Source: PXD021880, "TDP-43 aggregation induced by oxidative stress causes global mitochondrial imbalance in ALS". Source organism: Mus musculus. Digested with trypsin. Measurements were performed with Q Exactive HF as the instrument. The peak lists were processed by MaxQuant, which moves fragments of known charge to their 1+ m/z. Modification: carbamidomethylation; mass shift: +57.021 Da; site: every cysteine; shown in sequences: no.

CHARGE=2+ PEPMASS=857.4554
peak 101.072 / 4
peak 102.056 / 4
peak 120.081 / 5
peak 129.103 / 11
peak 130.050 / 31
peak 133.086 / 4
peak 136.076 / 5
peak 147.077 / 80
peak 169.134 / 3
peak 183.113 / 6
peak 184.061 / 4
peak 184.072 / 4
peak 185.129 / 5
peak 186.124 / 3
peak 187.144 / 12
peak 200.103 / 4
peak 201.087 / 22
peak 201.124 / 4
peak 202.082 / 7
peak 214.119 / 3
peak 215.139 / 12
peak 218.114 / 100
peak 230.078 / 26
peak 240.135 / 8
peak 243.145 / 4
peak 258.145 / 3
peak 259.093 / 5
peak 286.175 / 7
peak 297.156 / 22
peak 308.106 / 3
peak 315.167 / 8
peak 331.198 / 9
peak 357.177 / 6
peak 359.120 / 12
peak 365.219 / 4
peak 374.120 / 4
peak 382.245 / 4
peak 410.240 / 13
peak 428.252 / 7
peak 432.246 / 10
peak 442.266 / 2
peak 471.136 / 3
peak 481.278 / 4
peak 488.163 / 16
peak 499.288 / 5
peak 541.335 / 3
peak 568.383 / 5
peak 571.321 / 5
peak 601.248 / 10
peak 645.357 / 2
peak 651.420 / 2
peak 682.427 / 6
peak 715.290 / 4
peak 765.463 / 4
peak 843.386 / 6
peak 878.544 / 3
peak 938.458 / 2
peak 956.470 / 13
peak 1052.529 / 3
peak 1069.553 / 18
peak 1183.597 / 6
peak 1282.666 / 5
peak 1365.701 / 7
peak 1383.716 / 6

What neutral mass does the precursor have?
Neutral mass = 2 × (m/z − 1.00728) = 1712.896 Da.

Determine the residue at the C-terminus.
Q (glutamine).

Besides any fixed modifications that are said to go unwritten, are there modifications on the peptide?
No modification to report.

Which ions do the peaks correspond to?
{"147.077": "y1 +Q", "218.114": "y2 +A", "331.198": "y3 +I", "432.246": "y4 +T", "645.357": "y7 +GGV", "230.078": "b2 +ND", "359.120": "b3 +E", "488.163": "b4 +E", "601.248": "b5 +L", "715.290": "b6 +N", "843.386": "b7 +K", "956.470": "b8 +L", "1069.553": "b9 +L", "1183.597": "b11 +GG", "1282.666": "b12 +V", "1383.716": "b13 +T", "130.050": "y1-NH3", "200.103": "y2-H2O", "201.087": "y2-NH3", "471.136": "b4-NH3", "938.458": "b8-H2O", "1052.529": "b9-NH3", "1365.701": "b13-H2O", "202.082": "a2", "183.113": "internal-VT-H2O", "185.129": "internal-IA", "187.144": "internal-TI-CO", "201.124": "internal-VT", "214.119": "internal-GGV", "215.139": "internal-TI", "240.135": "internal-GVT-H2O", "243.145": "internal-NK", "258.145": "internal-GVT", "259.093": "internal-EE", "286.175": "internal-TIA", "315.167": "internal-GGVT", "357.177": "internal-ELN", "374.120": "internal-DEE", "101.072": "immonium Q", "102.056": "immonium E"}

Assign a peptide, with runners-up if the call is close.
NDEELNKLLGGVTIAQ - very high

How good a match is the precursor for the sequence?
Taking 857.4545 as the calculated m/z, the error equals +1.0 ppm.

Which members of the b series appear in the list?
b2, b3, b4, b5, b6, b7, b8, b9, b11, b12 and b13.

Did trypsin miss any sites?
The chain stayed uncut after K7, which makes 1.

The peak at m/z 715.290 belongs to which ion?
That peak, m/z 715.290, is b6: the first 6 residues (NDEELN), charge 1+.